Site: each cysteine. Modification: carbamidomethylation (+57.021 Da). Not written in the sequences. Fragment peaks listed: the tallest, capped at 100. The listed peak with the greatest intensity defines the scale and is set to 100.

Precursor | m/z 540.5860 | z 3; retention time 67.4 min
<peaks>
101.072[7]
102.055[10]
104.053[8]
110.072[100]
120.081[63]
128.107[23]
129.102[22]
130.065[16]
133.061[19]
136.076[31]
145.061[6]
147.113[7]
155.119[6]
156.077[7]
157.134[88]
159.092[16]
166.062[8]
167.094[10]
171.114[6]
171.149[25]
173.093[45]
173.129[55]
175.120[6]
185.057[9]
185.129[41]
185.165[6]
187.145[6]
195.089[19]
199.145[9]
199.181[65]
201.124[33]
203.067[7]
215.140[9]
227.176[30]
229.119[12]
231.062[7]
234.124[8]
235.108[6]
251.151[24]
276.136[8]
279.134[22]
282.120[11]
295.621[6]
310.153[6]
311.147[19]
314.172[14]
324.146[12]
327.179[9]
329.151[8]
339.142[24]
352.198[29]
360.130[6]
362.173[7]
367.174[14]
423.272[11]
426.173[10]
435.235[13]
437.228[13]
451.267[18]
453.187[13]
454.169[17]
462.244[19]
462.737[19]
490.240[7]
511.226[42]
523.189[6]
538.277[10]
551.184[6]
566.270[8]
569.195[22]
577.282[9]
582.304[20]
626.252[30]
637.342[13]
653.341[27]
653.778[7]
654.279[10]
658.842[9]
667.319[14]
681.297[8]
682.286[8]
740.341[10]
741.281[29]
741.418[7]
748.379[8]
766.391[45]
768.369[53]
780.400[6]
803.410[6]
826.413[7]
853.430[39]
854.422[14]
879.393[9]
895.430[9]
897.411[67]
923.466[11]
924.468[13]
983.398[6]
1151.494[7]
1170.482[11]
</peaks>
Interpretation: VTIHWELDDGSGHPG (0.99)
Modified residues: none
Elemental formula: C71H102N20O24
Precursor mass error: -0.9 ppm
Intensity explained: 33%
Cleavages seen: 11 of 14
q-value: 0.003
Residues whose order the peaks leave open: V1-T2, G10-S11, P14-G15
Ions assigned: imm(H) = 110.072, a2 = 173.129, b6 = 766.391, y2 = 173.093, y6 = 511.226, b2 = 201.124, y7 = 626.252, y8 = 741.281, int(TIH) = 352.198, int(GSGH) = 339.142, b4 = 451.267, imm(W) = 159.092, y4 = 367.174, int(HWE) = 453.187, b5 = 637.342, int(IHW) = 437.228, a4 = 423.272, int(SGH) = 282.120, int(TIHW) = 538.277, imm(E) = 102.055, y12 2+ isotope = 654.279, int(IHWE) = 566.270, b6-H2O = 748.379, y12 2+ = 653.778, y3 = 310.153, y10 = 983.398

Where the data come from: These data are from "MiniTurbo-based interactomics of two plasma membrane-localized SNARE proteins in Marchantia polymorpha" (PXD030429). The sample material stems from Marchantia polymorpha. For digestion, trypsin was used. The spectra come from Q Exactive, and fragmentation was by HCD.